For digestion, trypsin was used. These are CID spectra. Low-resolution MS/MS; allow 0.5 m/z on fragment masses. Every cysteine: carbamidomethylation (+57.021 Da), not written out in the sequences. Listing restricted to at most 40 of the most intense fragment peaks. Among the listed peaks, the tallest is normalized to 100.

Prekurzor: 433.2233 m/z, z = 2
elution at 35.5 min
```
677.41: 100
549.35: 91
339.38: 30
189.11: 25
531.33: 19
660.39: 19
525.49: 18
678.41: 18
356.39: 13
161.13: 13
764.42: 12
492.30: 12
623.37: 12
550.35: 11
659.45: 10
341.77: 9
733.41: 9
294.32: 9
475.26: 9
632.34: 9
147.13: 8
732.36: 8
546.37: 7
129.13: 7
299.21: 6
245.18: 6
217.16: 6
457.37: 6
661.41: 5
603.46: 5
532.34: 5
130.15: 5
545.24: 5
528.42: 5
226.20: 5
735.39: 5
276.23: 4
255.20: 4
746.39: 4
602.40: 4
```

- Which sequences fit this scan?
    TSQGTPFK (99%)

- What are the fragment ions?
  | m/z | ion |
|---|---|
| 129.13 | y(1)-H2O |
| 147.13 | y(1) |
| 161.13 | a(2) |
| 189.11 | b(2) |
| 276.23 | y(2)-H2O |
| 294.32 | y(2) |
| 299.21 | b(3)-H2O |
| 339.38 | y(6)++ |
| 457.37 | b(5)-H2O |
| 475.26 | b(5) |
| 492.30 | y(4) |
| 531.33 | y(5)-H2O |
| 549.35 | y(5) |
| 550.35 | y(5) M+1 |
| 659.45 | y(6)-H2O |
| 660.39 | y(6)-NH3 |
| 661.41 | y(6)-NH3 M+1 |
| 677.41 | y(6) |
| 678.41 | y(6) M+1 |
| 746.39 | y(7)-H2O |
| 764.42 | y(7) |

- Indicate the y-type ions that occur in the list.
  y1, y2, y4, y5, y6 and y7.

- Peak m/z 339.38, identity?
  The ion observed at m/z 339.38 is y(6)++. It represents the last 6 residues (QGTPFK), charge 2+.

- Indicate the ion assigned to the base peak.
  Identity of m/z 677.41: y(6) - the last 6 residues (QGTPFK), charge 1+.